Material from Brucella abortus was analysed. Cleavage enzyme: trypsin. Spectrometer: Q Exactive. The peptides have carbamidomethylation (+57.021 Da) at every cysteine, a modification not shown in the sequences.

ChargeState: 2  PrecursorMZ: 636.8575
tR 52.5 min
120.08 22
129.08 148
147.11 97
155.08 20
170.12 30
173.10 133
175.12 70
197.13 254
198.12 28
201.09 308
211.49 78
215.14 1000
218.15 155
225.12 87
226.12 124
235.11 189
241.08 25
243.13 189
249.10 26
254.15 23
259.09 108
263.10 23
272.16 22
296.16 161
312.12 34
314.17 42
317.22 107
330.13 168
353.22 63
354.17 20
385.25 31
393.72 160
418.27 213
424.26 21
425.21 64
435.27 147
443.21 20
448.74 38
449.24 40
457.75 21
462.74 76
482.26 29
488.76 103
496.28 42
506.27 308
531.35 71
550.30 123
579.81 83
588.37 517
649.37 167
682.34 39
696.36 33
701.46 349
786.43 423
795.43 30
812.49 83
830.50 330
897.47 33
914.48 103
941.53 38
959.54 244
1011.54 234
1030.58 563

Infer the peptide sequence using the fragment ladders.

Converting the precursor at m/z 636.8575 (2+) to neutral mass gives 1271.700 Da.

Start at 19.018 (water plus a proton) and follow the y series from the C-terminus:
y1 147.11: +128.09 = K
y2 218.15: +71.04 = A
y3 317.22: +99.07 = V
y4 418.27: +101.05 = T
y5 531.35: +113.08 = L/I
y6 588.37: +57.02 = G
y7 701.46: +113.09 = L/I
y8 830.50: +129.04 = E
y9 959.54: +129.04 = E
y10 1030.58: +71.04 = A
What is left from the last y ion to MH+: 242.13 = maybe E + L/I, or K + N; order not shown

From the N-terminus, the b series, with one proton (1.007) as its origin:
b2 243.13: +242.12 = maybe E + L/I, or K + N; order not shown
b3 314.17: +71.04 = A
b4 443.21: +129.04 = E

Combined: [242.12 Da]AEELGLTVAK. These steps give only the mass of each gap. I and L are not distinguished.

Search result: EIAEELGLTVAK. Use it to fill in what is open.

The gap of 242.12 is EI, calculated 242.127.
The peptide's calculated mass is 1271.697 Da.

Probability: 99%
Labelled peaks: y1 at 147.11; int(AE) at 201.09; a2 at 215.14; y2 at 218.15; b2-H2O at 225.12; int(EE-H2O) at 241.08; b2 at 243.13; int(GLT-H2O) at 254.15; int(EE) at 259.09; int(GLT) at 272.16; b3-H2O at 296.16; int(AEE-H2O) at 312.12; b3 at 314.17; y3 at 317.22; int(AEE) at 330.13; int(LGLT) at 385.25; y4 at 418.27; b4-H2O at 425.21; b4 at 443.21; y5 at 531.35; y6 at 588.37; y7 at 701.46; y8-H2O at 812.49; y8 at 830.50; y9-H2O at 941.53; y9 at 959.54; y10 at 1030.58
Likely co-fragmented peptide: DFPQHVDFLR (2+), giving y1 at 175.12; b2 at 263.10; y3 at 435.27; y4 at 550.30; y5 at 649.37; y6 at 786.43; y8 at 1011.54